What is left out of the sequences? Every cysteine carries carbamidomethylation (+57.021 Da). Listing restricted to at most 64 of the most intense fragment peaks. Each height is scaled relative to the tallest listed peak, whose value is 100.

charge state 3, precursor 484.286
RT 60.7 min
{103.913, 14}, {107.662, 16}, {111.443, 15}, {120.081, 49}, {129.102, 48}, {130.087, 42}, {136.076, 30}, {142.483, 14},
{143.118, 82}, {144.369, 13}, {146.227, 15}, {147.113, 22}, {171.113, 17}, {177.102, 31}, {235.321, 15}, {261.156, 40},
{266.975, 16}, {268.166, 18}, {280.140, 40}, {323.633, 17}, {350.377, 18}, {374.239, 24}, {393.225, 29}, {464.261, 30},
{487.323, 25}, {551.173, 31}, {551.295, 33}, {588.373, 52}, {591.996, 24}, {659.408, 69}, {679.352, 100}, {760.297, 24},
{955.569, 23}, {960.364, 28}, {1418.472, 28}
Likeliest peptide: AAHLASAGIATLLNK
Chance of being right: 99%
Runners-up: none close
Monoisotopic mass: 1449.8304 Da
Intensity explained: 60%
Cleavages seen: 11 of 14
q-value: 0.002
Observed mass: 1449.836 Da
Residues whose order the peaks leave open: A1-H3, A7-G8
Assignments: 129.102 y1-H2O; 130.087 y1-NH3; 143.118 GI-CO internal; 147.113 y1; 171.113 GI internal; 261.156 y2; 280.140 b3; 374.239 y3; 393.225 b4; 464.261 b5; 487.323 y4; 551.295 b6; 588.373 y5; 659.408 y6; 679.352 b8

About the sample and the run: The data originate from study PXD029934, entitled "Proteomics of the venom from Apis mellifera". The sample is from Apis mellifera. Sample conditions: material: crude venom. The proteins were cleaved with trypsin. Spectra were acquired on Q Exactive HF-X.